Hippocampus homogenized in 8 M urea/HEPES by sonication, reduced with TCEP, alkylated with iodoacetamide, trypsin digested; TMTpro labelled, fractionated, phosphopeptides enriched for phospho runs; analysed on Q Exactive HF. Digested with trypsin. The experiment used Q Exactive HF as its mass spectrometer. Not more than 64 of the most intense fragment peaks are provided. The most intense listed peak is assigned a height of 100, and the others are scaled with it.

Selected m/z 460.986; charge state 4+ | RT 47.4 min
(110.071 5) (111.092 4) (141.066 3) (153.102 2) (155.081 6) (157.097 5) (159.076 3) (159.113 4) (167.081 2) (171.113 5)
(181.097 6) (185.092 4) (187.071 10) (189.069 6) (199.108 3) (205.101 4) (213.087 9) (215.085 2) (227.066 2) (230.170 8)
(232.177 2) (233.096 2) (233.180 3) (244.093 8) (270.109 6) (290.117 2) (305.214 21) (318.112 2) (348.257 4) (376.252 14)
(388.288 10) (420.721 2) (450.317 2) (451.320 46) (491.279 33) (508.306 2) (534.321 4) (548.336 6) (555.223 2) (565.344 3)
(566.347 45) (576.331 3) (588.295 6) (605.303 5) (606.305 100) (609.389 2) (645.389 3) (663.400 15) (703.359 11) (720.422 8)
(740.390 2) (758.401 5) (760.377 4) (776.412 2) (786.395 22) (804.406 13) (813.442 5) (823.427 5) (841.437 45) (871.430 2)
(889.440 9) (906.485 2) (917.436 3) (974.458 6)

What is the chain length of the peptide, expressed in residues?
Residues: 12.

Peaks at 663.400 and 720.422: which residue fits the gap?
The gap is 57.022, which matches glycine (G), residue mass 57.021.

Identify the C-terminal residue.
Lysine, written K.

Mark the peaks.
451.320 -> y1 +K(+304.21); 566.347 -> y2 +D; 663.400 -> y3 +P; 720.422 -> y4 +G; 906.485 -> y6 +GE; 376.252 -> b1 +(+304.21)-A; 491.279 -> b2 +D; 606.305 -> b3 +D; 703.359 -> b4 +P; 804.406 -> b5 +T; 548.336 -> y2-H2O; 645.389 -> y3-H2O; 588.295 -> b3-H2O; 786.395 -> b5-H2O; 917.436 -> b6-H2O; 974.458 -> b7-H2O; 348.257 -> a1; 776.412 -> a5; 155.081 -> int(GP); 159.076 -> int(GE-CO); 171.113 -> int(PT-CO); 181.097 -> int(PT-H2O); 185.092 -> int(DP-CO); 187.071 -> int(GE); 189.069 -> int(MG); 199.108 -> int(PT); 205.101 -> int(TM-CO); 213.087 -> int(DP); 215.085 -> int(TM-H2O); 233.096 -> int(TM); 244.093 -> int(GEG); 270.109 -> int(GPD); 290.117 -> int(TMG); 318.112 -> int(MGE); 305.214 -> cleaved tag

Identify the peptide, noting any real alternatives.
(+304.21)-ADDPTMGEGPDK(+304.21)
Conf.: 99%

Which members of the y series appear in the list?
y1, y2, y3, y4 and y6.